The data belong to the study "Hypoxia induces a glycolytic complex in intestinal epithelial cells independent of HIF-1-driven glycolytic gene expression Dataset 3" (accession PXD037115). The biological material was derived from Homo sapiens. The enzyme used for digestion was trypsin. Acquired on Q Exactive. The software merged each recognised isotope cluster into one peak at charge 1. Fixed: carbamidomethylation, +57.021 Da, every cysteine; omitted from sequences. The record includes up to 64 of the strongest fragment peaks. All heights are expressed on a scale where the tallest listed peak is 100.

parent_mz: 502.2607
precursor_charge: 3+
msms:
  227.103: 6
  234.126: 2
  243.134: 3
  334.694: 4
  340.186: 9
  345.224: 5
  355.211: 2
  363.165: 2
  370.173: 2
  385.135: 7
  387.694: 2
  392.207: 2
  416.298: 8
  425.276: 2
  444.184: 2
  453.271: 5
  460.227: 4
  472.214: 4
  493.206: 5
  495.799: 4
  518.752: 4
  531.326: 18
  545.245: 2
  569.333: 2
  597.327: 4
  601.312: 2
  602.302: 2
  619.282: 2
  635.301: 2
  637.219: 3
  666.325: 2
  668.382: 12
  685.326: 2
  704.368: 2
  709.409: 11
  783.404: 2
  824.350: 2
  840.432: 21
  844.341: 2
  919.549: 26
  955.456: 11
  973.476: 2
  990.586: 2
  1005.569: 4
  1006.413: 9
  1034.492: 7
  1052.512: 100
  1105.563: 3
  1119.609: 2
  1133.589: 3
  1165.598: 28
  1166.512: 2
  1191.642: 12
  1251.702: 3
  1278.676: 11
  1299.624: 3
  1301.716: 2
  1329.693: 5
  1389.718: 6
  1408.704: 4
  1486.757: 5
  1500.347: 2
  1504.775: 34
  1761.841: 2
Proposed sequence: PEILPDGDHDLKR 99%
Mods: none | Calculated mass: 1503.7682 Da | Precursor error: -5.2 ppm | Backbone bonds with an ion: 10 of 12 | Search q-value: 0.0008 | Cleavage: one end was not made by the enzyme
Peak annotations: 1052.512 (y9), 1504.775 (parent), 1165.598 (y10), 840.432 (y7), 531.326 (y4), 668.382 (y5), 1278.676 (y11), 955.456 (y8), 340.186 (b3), 416.298 (y3), 1034.492 (y9-H2O), 385.135 (internal PDGD), 227.103 (b2), 1389.718 (y12-H2O), 453.271 (b4), 334.694 (y5++), 243.134 (internal EI), 637.219 (internal PDGDHD), 704.368 (y12++), 783.404 (y6), 425.276 (a4), 392.207 (y6++), 545.245 (b10++)